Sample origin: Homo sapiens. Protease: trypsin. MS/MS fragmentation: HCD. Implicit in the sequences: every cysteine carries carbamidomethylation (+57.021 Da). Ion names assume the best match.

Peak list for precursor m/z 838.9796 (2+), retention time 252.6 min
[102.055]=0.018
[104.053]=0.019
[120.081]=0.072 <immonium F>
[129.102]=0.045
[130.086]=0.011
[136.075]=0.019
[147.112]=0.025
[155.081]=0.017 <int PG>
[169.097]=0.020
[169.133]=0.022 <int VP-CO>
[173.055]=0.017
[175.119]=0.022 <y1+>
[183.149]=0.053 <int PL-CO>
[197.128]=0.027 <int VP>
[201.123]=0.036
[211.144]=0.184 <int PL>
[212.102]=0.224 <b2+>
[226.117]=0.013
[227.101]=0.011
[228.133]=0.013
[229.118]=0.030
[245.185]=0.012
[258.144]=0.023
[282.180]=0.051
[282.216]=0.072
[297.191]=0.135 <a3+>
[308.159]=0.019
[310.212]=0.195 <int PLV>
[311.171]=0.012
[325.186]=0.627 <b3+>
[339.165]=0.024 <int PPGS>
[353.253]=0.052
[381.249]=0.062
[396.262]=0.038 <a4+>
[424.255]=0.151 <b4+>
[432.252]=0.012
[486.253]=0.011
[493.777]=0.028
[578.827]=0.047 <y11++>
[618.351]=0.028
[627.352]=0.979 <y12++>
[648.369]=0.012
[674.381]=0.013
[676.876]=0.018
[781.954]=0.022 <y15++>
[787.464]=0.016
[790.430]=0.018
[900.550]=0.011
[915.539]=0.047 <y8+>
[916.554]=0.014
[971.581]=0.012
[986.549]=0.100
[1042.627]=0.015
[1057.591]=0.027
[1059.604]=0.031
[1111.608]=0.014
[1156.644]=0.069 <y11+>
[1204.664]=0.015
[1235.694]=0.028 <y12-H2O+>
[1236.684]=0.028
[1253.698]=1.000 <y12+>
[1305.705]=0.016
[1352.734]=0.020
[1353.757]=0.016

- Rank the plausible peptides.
  (carb)-APLVPPGSPVVNALFR, high